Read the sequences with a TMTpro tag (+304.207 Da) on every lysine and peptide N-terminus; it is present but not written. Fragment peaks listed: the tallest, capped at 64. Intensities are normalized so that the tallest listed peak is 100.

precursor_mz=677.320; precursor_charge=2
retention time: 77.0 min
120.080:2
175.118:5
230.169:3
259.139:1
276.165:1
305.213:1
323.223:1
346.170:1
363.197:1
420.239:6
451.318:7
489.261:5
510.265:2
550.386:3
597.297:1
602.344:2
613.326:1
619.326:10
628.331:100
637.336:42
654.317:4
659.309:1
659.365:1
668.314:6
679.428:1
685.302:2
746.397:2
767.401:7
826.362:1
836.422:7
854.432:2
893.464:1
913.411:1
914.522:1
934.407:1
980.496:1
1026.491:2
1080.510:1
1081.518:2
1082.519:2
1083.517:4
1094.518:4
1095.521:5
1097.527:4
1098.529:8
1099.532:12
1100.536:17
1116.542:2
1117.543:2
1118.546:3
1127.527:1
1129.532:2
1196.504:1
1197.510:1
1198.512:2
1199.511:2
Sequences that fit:
- DS[+79.9663]LGSFSTR	99%
PTMs: phosphorylation on S2; Calculated monoisotopic mass: 1352.6298 Da; Share of listed intensity explained: 51%; Bond coverage: 8 of 8; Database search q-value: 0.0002; Measured neutral mass: 1352.625 Da
Interpreted peaks: 175.118 y1, 276.165 y2, 363.197 y3, 510.265 y4, 597.297 y5, 654.317 y6, 767.401 y7, 934.407 y8, 420.239 b1, 259.139 y2-NH3, 346.170 y3-NH3, 836.422 y8-H3PO4, 489.261 b2-H3PO4, 602.344 b3-H3PO4, 659.365 b4-H3PO4, 746.397 b5-H3PO4, 826.362 b5-H2O, 893.464 b6-H3PO4, 980.496 b7-H3PO4, 628.331 precursor-H3PO4^2+, 668.314 precursor-H2O^2+, 120.080 imm F, 305.213 whole tag

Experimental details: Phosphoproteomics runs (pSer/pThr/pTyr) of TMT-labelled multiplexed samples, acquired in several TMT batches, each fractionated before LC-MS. Proteolytic enzyme: trypsin. Ion dissociation was performed by HCD.